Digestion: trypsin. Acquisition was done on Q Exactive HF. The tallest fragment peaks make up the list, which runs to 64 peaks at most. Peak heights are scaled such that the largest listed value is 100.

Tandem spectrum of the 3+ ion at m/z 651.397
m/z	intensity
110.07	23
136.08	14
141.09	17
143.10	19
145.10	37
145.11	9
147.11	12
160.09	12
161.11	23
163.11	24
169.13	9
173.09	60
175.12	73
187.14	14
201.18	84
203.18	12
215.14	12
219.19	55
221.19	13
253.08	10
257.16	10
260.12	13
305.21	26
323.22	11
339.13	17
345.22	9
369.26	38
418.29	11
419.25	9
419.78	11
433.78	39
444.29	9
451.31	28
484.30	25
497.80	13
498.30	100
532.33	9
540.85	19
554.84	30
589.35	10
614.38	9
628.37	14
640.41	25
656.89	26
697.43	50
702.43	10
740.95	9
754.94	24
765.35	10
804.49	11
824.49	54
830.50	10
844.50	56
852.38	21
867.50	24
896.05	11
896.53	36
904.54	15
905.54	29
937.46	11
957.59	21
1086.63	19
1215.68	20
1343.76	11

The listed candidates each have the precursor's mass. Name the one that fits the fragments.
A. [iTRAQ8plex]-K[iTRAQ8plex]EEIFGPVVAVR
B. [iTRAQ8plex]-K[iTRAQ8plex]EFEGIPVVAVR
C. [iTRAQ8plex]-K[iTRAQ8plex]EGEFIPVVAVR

Result: A, [iTRAQ8plex]-K[iTRAQ8plex]EEIFGPVVAVR.

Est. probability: 0.99
What each peak is:
ion	m/z
b3(2+)	498.30
y1	175.12
y8	844.50
y7	697.43
b2(2+)	433.78
b1(2+)	369.26
b4(2+)	554.84
b6(2+)	656.89
y6	640.41
b8(2+)	754.94
y9	957.59
y11	1215.68
y10	1086.63
b5(2+)	628.37
b9(2+)	804.49
y2-17	257.16
y3	345.22
y4	444.29